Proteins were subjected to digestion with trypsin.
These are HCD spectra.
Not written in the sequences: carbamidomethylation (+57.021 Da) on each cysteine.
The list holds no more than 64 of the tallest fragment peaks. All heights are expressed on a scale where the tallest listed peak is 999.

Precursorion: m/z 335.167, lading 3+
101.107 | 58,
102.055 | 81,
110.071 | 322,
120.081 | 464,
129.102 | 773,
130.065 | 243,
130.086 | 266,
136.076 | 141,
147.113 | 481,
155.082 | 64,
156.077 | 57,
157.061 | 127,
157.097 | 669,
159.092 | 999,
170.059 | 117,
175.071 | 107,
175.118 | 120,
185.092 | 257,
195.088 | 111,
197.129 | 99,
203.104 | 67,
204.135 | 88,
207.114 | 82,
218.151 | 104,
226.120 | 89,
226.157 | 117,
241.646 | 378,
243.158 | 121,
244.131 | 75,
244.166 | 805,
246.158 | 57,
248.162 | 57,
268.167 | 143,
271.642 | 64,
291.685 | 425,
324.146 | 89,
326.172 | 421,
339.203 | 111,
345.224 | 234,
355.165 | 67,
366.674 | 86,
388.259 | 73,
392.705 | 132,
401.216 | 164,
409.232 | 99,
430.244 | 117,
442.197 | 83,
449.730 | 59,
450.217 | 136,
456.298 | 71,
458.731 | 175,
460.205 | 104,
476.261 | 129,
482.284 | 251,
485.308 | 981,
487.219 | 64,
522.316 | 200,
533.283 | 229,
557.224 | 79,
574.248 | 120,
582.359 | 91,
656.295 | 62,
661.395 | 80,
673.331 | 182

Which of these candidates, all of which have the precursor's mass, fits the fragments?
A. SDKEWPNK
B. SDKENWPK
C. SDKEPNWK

B
b and y ions that find a matching peak: 5 for A, 8 for B and 5 for C.

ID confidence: 0.99
Matched peaks:
ion	m/z
Imm-W	159.092
y2	244.166
y1-H2O	129.102
y1	147.113
y1-NH3	130.086
y5	673.331
y7^2	458.731
y6^2	401.216
y7-NH3^2	450.217
y6-NH3^2	392.705
b5	574.248
y2-H2O	226.157
y3	430.244
a2	175.071
b4	460.205
b4-H2O	442.197
y3-NH3^2	207.114
Imm-E	102.055
b5-NH3	557.224
internal-DKEN	487.219
y7-H2O^2	449.730
Imm-K	101.107